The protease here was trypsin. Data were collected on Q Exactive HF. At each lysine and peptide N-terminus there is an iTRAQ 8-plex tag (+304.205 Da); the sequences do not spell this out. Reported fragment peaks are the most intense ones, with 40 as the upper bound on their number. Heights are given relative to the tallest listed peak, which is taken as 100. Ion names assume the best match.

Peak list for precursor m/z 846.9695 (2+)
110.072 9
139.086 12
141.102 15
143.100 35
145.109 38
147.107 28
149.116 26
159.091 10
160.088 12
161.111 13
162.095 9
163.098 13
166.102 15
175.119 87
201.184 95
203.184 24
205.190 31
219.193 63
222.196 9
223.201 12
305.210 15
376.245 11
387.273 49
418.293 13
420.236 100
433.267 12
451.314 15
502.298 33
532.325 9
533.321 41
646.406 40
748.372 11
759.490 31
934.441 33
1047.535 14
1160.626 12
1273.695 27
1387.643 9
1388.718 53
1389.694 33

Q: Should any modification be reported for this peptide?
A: None.

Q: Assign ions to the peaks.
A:
175.119 → y1 +R
387.273 → y3 +VI
502.298 → y4 +D
748.372 → y6 +MD
934.441 → y7 +W
1047.535 → y8 +L
1160.626 → y9 +L
1273.695 → y10 +L
420.236 → b1 +D
533.321 → b2 +L
646.406 → b3 +L
759.490 → b4 +L
159.091 → imm. W
305.210 → intact tag

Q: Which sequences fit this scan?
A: DLLLWMDDVIR - 99%

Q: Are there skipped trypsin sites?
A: No missed cleavages.

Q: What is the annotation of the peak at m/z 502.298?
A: m/z 502.298 is y4: the last 4 residues (DVIR), charge 1+.

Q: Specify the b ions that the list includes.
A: b1, b2, b3 and b4.

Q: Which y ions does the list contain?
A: y1, y3, y4, y6, y7, y8, y9 and y10.